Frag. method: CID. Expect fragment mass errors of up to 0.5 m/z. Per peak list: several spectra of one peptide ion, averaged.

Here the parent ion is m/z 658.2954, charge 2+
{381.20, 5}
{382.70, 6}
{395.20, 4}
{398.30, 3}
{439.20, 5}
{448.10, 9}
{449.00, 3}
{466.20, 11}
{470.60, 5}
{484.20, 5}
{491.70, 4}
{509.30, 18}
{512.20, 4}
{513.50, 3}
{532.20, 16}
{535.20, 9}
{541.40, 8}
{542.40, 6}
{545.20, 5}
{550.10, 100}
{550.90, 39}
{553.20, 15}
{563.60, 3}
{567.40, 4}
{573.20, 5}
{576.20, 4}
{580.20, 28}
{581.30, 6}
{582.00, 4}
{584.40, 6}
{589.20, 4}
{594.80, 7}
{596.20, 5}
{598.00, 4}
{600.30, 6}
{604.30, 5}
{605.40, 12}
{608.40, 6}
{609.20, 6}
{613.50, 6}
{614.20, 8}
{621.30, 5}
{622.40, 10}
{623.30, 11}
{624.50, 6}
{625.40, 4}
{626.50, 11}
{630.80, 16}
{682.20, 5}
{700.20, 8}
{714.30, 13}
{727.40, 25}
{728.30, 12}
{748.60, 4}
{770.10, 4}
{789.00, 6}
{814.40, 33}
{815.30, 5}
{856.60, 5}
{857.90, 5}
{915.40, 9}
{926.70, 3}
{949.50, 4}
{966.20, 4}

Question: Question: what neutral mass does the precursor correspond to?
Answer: Using (m/z − 1.00728) × 2, the mass is 1314.576 Da.

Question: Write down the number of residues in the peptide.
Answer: Peptide length = 12 residues.

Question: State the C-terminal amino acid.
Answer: Lysine (K).

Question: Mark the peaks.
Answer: y3 at 381.20 | b5-H2O at 484.20 | y4 at 509.30 | y10-H2O 2+ at 541.40 | y10 2+ at 550.10 | y5 at 580.20 | y5 M+1 at 581.30 | b6 at 589.20 | y6 at 727.40 | y6 M+1 at 728.30 | y7 at 814.40 | y7 M+1 at 815.30 | y8 at 915.40

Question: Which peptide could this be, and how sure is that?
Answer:
  ESPSTSFAQM[Oxidation]SK - very high, 99%

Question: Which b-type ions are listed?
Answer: b6.

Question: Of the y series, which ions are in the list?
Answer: y3, y4, y5, y6, y7, y8 and y10.

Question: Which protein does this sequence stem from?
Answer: Protein slt1 (slt1, O13791), residues 268 to 279.